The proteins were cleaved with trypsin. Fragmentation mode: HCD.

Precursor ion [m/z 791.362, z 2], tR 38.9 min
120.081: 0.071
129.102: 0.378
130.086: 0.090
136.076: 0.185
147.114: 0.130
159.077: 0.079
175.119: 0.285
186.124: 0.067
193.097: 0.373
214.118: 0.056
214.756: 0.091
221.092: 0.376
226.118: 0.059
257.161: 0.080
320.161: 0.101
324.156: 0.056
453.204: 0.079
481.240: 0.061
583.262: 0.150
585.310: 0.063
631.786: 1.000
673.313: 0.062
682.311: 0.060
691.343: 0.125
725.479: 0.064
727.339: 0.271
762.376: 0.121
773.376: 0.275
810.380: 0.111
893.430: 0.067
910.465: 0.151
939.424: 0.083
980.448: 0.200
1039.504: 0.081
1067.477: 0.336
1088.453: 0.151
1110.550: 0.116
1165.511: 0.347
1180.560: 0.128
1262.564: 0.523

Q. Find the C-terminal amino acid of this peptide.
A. Arginine (R)

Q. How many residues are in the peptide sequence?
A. The peptide is 13 residues long.

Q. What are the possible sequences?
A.
- GYVPPEEQQTYDR [confident]

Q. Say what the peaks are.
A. y1+ +R 175.119, y3+ +YD 453.204, y5+ +QT 682.311, y6+ +Q 810.380, y7+ +E 939.424, y9+ +PE 1165.511, y9++ 583.262, y10+ +P 1262.564, y10++ 631.786, b2+ +GY 221.092, b3+ +V 320.161, a2+ 193.097, internal PPE 324.156, immonium Y 136.076

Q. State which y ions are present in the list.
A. y1, y3, y5, y6, y7, y9 and y10.

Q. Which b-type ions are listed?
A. b2 and b3.

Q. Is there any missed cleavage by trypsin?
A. The peptide contains none.

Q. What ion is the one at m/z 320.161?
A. Peak at m/z 320.161, assigned b3+: the first 3 residues (GYV), charge 1+.